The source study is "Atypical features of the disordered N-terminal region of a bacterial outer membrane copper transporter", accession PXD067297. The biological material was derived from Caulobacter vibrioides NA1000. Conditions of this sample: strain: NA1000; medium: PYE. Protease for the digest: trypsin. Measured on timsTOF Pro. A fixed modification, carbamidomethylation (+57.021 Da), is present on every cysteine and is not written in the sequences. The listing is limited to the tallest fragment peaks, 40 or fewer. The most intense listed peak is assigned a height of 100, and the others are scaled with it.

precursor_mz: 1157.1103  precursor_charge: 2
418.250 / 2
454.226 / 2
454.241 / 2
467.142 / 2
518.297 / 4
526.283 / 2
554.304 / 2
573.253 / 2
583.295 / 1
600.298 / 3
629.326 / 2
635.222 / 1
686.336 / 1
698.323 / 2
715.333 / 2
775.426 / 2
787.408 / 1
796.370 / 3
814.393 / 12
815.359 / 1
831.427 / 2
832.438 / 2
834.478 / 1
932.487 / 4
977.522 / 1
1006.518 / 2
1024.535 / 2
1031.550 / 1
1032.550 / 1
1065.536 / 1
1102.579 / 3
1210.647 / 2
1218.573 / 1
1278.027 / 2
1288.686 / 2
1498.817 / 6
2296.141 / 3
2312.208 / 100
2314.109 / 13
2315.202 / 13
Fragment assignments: 518.297 -> y4, 831.427 -> y7 +GQQ, 932.487 -> y8 +T, 1031.550 -> y9 +V, 1102.579 -> y10 +A, 1288.686 -> y12 +SV, 1498.817 -> y14 +PI, 977.522 -> y18++, 600.298 -> b5, 715.333 -> b6 +D, 814.393 -> b7 +V, 1024.535 -> b9 +PI, 1210.647 -> b11 +SV, 629.326 -> y5-NH3, 454.226 -> b4-H2O, 796.370 -> b7-H2O, 1006.518 -> b9-H2O, 2312.208 -> prec, 1032.550 -> y9 isotope
Best hit: EQTLQDVPISVAVTGQQTIER as its M+1 isotope - 90%
PTMs: none | Calculated monoisotopic mass: 2311.2020 Da | Neutral mass: 2312.206 Da (M+1 peak)